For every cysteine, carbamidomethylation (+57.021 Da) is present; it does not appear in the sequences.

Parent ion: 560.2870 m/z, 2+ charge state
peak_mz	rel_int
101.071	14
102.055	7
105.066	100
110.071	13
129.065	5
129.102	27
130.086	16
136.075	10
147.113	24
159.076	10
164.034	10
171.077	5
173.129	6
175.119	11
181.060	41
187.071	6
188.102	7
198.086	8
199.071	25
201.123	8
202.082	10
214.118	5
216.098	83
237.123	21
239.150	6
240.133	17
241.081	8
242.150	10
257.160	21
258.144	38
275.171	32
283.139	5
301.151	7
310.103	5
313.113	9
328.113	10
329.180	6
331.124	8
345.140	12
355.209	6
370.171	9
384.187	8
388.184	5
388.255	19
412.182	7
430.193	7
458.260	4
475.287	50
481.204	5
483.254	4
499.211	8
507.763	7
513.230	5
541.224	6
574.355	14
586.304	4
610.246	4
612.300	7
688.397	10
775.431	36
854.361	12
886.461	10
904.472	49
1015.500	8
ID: SQESNVSIQK (confidence 0.99)
Calculated mass: 1118.5568 Da | Intensity explained: 64% | Bond coverage: 8 of 9 | From protein: Thyroid receptor-interacting protein 11 (TRIP11, Q15643) | Protein's organism: Homo sapiens | Measured neutral mass: 1118.559 Da | Stretches of unproven order: S1-Q2
Annotated peaks:
b2: 216.098
y4: 475.287
y8: 904.472
y2-NH3: 258.144
y7: 775.431
y2: 275.171
y1-H2O: 129.102
b2-NH3: 199.071
y1: 147.113
y2-H2O: 257.160
y3: 388.255
y1-NH3: 130.086
Imm-Q: 101.071
y5: 574.355
b3: 345.140
y6: 688.397
y8-H2O: 886.461
b3-NH3: 328.113
internal-SN: 202.082
internal-IQ: 242.150
internal-ESN-H2O: 313.113
internal-SI: 201.123
y9-NH3: 1015.500
internal-ESN: 331.124
b2-H2O: 198.086
internal-ESNV: 430.193
internal-SNV: 301.151
y9-H2O²⁺: 507.763
a2: 188.102
Imm-E: 102.055
internal-SIQ: 329.180
internal-SI-CO: 173.129
internal-NV: 214.118
internal-SNV-H2O: 283.139
internal-SNVS: 388.184
y4-NH3: 458.260

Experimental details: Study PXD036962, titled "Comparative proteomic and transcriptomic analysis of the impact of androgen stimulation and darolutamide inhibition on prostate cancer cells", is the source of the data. Species: Homo sapiens. Recorded for this sample: strain: VCaP; material: prostate cancer cell line. The proteins underwent trypsin digestion. Fragmentation by HCD; spectra measured on Q Exactive Plus.